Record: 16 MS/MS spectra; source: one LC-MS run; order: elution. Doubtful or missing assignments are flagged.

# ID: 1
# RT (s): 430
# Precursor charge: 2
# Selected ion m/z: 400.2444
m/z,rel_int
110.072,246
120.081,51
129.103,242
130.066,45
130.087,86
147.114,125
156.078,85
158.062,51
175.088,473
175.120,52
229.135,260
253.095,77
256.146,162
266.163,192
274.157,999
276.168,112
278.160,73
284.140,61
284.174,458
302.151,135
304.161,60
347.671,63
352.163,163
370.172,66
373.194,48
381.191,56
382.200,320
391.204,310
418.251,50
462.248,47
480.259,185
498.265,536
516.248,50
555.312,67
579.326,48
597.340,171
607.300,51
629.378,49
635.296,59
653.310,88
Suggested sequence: VAVVQQR
Match confidence: 90%
Explained peaks: 175.12 -> y(1); 629.38 -> y(5)

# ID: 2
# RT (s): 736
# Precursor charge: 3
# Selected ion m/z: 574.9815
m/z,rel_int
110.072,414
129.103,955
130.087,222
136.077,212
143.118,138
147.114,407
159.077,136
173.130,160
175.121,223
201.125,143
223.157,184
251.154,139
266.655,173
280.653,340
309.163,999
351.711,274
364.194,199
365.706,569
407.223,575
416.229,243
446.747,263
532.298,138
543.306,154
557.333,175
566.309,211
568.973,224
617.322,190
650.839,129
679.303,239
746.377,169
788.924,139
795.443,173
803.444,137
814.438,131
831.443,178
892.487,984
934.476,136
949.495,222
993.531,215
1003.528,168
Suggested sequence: HLATHGLTPEEYKVK
Match confidence: 99%
Explained peaks: 309.16 -> b(6)^2+; 892.49 -> y(7); 129.10 -> y(1)-H2O; 407.22 -> b(8)-H2O^2+; 365.71 -> b(7)^2+; 110.07 -> imm. H; 147.11 -> y(1); 280.65 -> b(5)^2+; 446.75 -> y(7)^2+; 416.23 -> b(8)^2+; 568.97 -> p-H2O^3+; 130.09 -> y(1)-NH3; 993.53 -> y(8); 136.08 -> imm. Y; 617.32 -> b(6); 223.16 -> a(2); 831.44 -> b(8); 795.44 -> y(6); 746.38 -> internal PEEYKV; 788.92 -> b(14)^2+; 251.15 -> b(2); 650.84 -> y(11)^2+

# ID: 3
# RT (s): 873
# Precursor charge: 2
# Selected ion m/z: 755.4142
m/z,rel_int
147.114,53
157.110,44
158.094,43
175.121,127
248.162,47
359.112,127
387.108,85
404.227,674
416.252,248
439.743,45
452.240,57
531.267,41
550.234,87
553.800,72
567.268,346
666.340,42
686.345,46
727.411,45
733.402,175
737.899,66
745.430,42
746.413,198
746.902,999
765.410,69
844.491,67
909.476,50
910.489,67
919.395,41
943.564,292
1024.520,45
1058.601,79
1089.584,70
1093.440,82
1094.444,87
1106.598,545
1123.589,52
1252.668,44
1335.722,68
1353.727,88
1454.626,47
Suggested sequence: RTGHDVVLLDTAGR
Match confidence: 99%
Explained peaks: 746.90 -> p-NH3^2+; 404.23 -> y(4); 1106.60 -> b(10); 567.27 -> b(5); 943.56 -> y(9); 746.41 -> p-H2O^2+; 175.12 -> y(1); 1353.73 -> y(13); 550.23 -> b(5)-NH3; 1058.60 -> y(10); 553.80 -> b(10)^2+; 1089.58 -> b(10)-NH3; 765.41 -> b(7); 1335.72 -> b(13); 844.49 -> y(8); 452.24 -> b(4); 439.74 -> b(8)^2+; 727.41 -> y(7)-H2O; 1252.67 -> y(12); 157.11 -> y(1)-H2O; 158.09 -> y(1)-NH3; 666.34 -> b(6); 745.43 -> y(7)

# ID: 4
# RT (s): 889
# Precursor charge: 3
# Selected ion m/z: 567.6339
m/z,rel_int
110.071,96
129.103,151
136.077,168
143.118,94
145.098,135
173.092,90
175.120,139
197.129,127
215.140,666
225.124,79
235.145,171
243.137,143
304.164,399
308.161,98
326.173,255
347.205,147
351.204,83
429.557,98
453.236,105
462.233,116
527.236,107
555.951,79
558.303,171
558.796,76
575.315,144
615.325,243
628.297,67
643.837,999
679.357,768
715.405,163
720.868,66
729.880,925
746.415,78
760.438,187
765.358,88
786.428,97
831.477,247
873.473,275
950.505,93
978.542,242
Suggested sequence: ELTAGGGHFAGKLDATR
Match confidence: 99%
Explained peaks: 643.84 -> y(13)^2+; 729.88 -> y(15)^2+; 679.36 -> y(14)^2+; 215.14 -> a(2); 326.17 -> b(3)-H2O; 831.48 -> y(8); 615.33 -> y(12)^2+; 978.54 -> y(9); 760.44 -> y(7); 558.30 -> y(10)^2+; 347.21 -> y(3); 575.32 -> y(5); 243.14 -> b(2); 175.12 -> y(1); 145.10 -> internal TA-CO; 462.23 -> y(4); 786.43 -> y(16)^2+; 110.07 -> imm. H; 173.09 -> internal TA; 225.12 -> b(2)-H2O; 720.87 -> y(15)-H2O^2+

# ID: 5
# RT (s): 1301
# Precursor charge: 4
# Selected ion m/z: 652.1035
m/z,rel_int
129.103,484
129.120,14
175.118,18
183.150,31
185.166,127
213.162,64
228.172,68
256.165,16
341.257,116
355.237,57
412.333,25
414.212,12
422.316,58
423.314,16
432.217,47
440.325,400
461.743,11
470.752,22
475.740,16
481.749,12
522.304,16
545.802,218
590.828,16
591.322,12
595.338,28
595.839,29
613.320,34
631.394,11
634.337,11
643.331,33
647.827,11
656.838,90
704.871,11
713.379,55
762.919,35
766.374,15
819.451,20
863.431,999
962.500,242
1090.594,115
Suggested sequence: EEFKHTPVIVISGLDGHDQSIRK
Match confidence: 90%
Explained peaks: 129.10 -> y(1)-H2O; 656.84 -> y(12)^2+; 713.38 -> y(13)^2+; 762.92 -> y(14)^2+; 613.32 -> y(11)^2+; 470.75 -> y(8)^2+; 819.45 -> y(15)^2+; 475.74 -> b(8)-H2O^2+; 590.83 -> b(10)^2+; 631.39 -> y(5); 461.74 -> y(8)-H2O^2+; 647.83 -> y(12)-H2O^2+; 704.87 -> y(13)-NH3^2+
Probably mixed in: LVKVPDEIAYR (2+, m/z 651.88): 175.12 -> y(1); 213.16 -> b(2); 341.26 -> b(3); 440.33 -> b(4); 522.30 -> y(4); 766.37 -> y(6); 863.43 -> y(7); 962.50 -> y(8); 1090.59 -> y(9)

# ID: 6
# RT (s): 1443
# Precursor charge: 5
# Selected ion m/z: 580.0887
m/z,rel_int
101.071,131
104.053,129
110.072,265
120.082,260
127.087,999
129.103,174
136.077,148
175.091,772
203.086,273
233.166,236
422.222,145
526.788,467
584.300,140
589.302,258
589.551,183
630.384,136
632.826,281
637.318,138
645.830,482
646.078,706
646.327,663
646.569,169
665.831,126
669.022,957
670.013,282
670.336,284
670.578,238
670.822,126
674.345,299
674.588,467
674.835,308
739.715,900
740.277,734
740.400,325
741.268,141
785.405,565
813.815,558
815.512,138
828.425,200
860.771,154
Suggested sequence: AMNPEHPDLRGTAQNPDIFFQGRER
Match confidence: 90%
Explained peaks: 669.02 -> y(17)^3+; 739.72 -> y(19)^3+; 175.09 -> a(2); 785.41 -> y(20)^3+; 526.79 -> y(8)^2+; 632.83 -> y(10)^2+; 203.09 -> b(2); 110.07 -> imm. H; 120.08 -> imm. F; 828.43 -> y(21)^3+; 860.77 -> y(22)^3+; 422.22 -> y(10)^3+; 584.30 -> y(9)^2+; 101.07 -> imm. Q; 104.05 -> imm. M

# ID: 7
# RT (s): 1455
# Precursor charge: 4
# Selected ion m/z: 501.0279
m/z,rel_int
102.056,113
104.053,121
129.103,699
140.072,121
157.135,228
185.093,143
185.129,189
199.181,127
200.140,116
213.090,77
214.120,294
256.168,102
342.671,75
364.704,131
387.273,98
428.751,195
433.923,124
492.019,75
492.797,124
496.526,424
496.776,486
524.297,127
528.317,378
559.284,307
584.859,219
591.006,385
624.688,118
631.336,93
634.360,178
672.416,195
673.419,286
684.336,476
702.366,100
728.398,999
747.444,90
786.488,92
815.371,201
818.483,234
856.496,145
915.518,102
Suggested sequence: ETSLRDMLAKKPEDVIR
Match confidence: 99%
Explained peaks: 728.40 -> y(6); 496.78 -> p-NH3^4+; 684.34 -> b(6)-H2O; 496.53 -> p-H2O^4+; 591.01 -> y(15)^3+; 528.32 -> y(9)^2+; 584.86 -> y(10)^2+; 815.37 -> b(7)-H2O; 428.75 -> y(7)^2+; 856.50 -> y(7); 364.70 -> y(6)^2+; 524.30 -> y(13)^3+; 492.80 -> y(8)^2+; 433.92 -> y(11)^3+; 104.05 -> imm. M; 624.69 -> y(16)^3+; 200.14 -> internal AK; 102.06 -> a(1); 387.27 -> y(3); 631.34 -> y(5); 213.09 -> b(2)-H2O; 342.67 -> b(6)-H2O^2+
Probably mixed in: ALALGAPYVK (2+, m/z 501.81): 185.13 -> b(2); 256.17 -> b(3); 634.36 -> y(6); 747.44 -> y(7); 818.48 -> y(8)

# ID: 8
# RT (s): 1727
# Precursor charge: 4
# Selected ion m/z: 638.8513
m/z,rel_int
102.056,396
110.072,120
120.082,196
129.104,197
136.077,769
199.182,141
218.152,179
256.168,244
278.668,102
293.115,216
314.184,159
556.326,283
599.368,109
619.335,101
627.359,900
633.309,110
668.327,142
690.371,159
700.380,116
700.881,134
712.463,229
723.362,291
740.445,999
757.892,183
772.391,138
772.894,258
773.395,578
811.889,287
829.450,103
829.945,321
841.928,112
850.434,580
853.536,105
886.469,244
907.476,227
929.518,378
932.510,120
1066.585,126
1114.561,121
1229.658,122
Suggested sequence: RAGVTAAIIGQDAVYHPQLMEIAK
Match confidence: 90%
Explained peaks: 740.45 -> b(8); 627.36 -> b(7); 136.08 -> imm. Y; 850.43 -> y(15)^2+; 102.06 -> imm. E; 929.52 -> y(8); 556.33 -> b(6); 256.17 -> internal AAI; 129.10 -> y(1)-H2O; 757.89 -> y(13)^2+; 218.15 -> y(2); 314.18 -> b(7)^2+; 700.88 -> y(12)^2+ isotope; 1066.59 -> y(9); 1229.66 -> y(10); 110.07 -> imm. H; 700.38 -> y(12)^2+; 841.93 -> y(15)-NH3^2+; 599.37 -> a(7); 853.54 -> b(9); 278.67 -> b(6)^2+

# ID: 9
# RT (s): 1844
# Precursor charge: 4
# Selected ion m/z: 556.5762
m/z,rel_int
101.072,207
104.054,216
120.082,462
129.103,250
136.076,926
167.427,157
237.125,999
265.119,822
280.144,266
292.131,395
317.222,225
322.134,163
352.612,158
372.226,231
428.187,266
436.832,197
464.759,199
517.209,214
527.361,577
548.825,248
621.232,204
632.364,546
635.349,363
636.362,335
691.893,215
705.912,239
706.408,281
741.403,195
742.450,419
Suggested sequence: AAHILLPLHEPAFASGAPIGLK
Match confidence: 90%
Explained peaks: 527.36 -> y(5); 632.36 -> b(12)^2+; 120.08 -> imm. F; 742.45 -> y(8); 636.36 -> b(19)^3+; 706.41 -> b(13)^2+ isotope; 280.14 -> b(3); 129.10 -> y(1)-H2O; 705.91 -> b(13)^2+; 317.22 -> y(3)

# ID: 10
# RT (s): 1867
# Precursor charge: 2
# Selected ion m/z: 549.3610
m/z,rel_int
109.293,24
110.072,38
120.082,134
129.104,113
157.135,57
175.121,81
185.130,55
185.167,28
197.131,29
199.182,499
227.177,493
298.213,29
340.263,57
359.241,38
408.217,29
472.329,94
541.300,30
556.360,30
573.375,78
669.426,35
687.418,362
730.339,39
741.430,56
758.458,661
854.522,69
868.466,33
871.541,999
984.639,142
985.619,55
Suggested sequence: ILLANTLLAR
Match confidence: 99%
Explained peaks: 871.54 -> y(8); 758.46 -> y(7); 199.18 -> a(2); 227.18 -> b(2); 687.42 -> y(6); 984.64 -> y(9); 472.33 -> y(4); 175.12 -> y(1); 573.38 -> y(5); 854.52 -> y(8)-NH3; 340.26 -> b(3); 157.14 -> internal LA-CO; 741.43 -> y(7)-NH3; 185.13 -> internal LA; 359.24 -> y(3); 298.21 -> internal LLA

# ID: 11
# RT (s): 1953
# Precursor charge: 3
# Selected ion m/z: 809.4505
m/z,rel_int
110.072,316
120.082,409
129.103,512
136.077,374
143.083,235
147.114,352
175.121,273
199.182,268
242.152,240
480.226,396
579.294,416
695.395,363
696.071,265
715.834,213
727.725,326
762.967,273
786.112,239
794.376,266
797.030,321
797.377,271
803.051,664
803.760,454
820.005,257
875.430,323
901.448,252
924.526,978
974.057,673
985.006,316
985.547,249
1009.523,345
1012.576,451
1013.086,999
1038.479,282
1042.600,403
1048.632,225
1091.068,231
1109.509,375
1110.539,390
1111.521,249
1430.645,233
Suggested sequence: AAAEHVALDLLANDLLQRHEVK
Match confidence: 90%
Explained peaks: 924.53 -> y(16)^2+; 974.06 -> y(17)^2+; 129.10 -> y(1)-H2O; 803.76 -> p-NH3^3+; 579.29 -> b(6); 1042.60 -> y(18)^2+; 480.23 -> b(5); 147.11 -> y(1); 110.07 -> imm. H; 143.08 -> b(2); 1091.07 -> b(20)^2+

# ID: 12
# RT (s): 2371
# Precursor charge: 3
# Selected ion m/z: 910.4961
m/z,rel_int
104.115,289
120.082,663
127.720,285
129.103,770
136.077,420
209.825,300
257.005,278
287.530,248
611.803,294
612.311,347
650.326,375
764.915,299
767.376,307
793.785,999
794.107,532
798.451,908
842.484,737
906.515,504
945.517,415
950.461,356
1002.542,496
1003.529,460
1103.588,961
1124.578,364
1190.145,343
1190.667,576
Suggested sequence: KMLVEAGLPVTSVSDVTGFPEILNGR
Match confidence: 60%
Explained peaks: 1103.59 -> y(10); 798.45 -> y(7); 842.48 -> b(8); 120.08 -> imm. F; 1002.54 -> y(9); 945.52 -> y(8)

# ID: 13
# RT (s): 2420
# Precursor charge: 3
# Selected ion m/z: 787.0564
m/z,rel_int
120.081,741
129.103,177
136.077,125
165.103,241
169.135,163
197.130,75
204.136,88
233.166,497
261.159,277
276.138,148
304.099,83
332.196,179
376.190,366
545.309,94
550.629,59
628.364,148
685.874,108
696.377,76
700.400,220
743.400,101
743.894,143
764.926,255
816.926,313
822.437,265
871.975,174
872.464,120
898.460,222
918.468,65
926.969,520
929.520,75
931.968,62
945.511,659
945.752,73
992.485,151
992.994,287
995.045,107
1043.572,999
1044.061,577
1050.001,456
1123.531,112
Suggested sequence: LFDMGYFDDVQVRLDNVAGGK
Match confidence: 99%
Explained peaks: 120.08 -> imm. F; 926.97 -> y(17)^2+; 233.17 -> a(2); 1050.00 -> b(18)^2+; 376.19 -> b(3); 816.93 -> y(15)^2+; 992.99 -> y(18)^2+ isotope; 261.16 -> b(2); 898.46 -> y(16)^2+; 332.20 -> y(4); 129.10 -> y(1)-H2O; 992.49 -> y(18)^2+; 628.36 -> y(12)^2+; 136.08 -> imm. Y; 1123.53 -> y(20)^2+; 685.87 -> y(13)^2+; 743.40 -> y(14)^2+; 545.31 -> y(6); 204.14 -> y(2); 304.10 -> internal DMG; 929.52 -> y(9); 918.47 -> y(17)-NH3^2+

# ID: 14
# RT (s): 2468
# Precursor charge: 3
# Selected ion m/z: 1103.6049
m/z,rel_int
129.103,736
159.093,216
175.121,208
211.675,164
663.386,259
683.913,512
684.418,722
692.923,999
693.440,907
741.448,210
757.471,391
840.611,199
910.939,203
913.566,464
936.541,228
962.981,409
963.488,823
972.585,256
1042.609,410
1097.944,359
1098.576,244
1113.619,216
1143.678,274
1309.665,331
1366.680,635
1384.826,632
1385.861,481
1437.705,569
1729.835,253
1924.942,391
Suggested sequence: RVLQLFGVETKLPVGSFAGPEQEYFLIDR
Match confidence: 90%
Explained peaks: 692.92 -> b(12)^2+; 963.49 -> y(17)^2+ isotope; 684.42 -> b(12)-NH3^2+; 1366.68 -> y(11); 1384.83 -> b(12); 1437.71 -> y(12); 683.91 -> b(12)-H2O^2+; 913.57 -> b(8); 1042.61 -> b(9); 962.98 -> y(17)^2+; 757.47 -> b(6); 1924.94 -> y(17); 1309.67 -> y(10); 663.39 -> y(5); 936.54 -> b(17)^2+; 1113.62 -> b(21)^2+; 741.45 -> b(13)^2+; 175.12 -> y(1)

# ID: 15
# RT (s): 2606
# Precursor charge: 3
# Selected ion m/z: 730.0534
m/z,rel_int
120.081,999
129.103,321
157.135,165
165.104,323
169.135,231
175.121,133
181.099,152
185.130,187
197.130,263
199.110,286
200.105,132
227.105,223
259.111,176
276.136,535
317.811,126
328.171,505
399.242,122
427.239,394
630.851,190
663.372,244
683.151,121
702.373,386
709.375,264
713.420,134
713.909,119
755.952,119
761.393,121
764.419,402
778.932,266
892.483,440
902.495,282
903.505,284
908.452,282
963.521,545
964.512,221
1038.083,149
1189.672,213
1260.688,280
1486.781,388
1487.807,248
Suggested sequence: FQPVMVPEPTVAQTMMILR
Match confidence: 90%
Explained peaks: 120.08 -> imm. F; 963.52 -> y(8); 276.14 -> b(2); 328.17 -> internal PVM; 892.48 -> y(7); 764.42 -> y(6); 427.24 -> internal PVMV; 1486.78 -> y(13); 702.37 -> b(6); 199.11 -> internal PT; 1260.69 -> y(11); 197.13 -> internal PV; 663.37 -> y(5); 169.14 -> internal PV-CO; 227.11 -> internal PE; 630.85 -> y(11)^2+; 259.11 -> b(2)-NH3; 181.10 -> internal PT-H2O; 175.12 -> y(1); 200.11 -> internal AQ

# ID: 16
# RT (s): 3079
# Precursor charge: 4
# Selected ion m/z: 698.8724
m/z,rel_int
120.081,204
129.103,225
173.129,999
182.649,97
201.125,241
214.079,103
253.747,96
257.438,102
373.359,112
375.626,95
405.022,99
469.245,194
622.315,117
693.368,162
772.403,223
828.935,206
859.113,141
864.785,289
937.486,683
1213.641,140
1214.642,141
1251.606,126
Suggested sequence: SIFDFMREQAIIKYIPFAAADFAK
Match confidence: 90%
Explained peaks: 173.13 -> a(2); 937.49 -> y(9); 864.79 -> y(22)^3+; 201.13 -> b(2); 129.10 -> y(1)-H2O; 120.08 -> imm. F; 469.25 -> y(9)^2+; 693.37 -> y(7); 859.11 -> b(22)^3+; 1214.64 -> b(21)^2+; 1213.64 -> y(11); 622.32 -> y(6)

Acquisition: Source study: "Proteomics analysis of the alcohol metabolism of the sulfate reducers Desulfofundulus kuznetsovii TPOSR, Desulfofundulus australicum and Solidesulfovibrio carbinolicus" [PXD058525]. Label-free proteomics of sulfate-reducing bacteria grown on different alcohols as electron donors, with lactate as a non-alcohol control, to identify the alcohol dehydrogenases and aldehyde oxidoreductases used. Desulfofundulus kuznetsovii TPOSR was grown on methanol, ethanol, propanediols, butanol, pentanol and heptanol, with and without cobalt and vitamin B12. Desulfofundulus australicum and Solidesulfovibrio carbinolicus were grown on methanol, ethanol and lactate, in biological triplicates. The sample: material: cells; genotype: wild type; treatment: electron donor: ethanol; dose: 20 mM; medium: sulfate basal medium with cobalt and vitamin B12; time: mid-exponential phase. Protease: trypsin. Measured on Orbitrap Exploris 480 (HCD).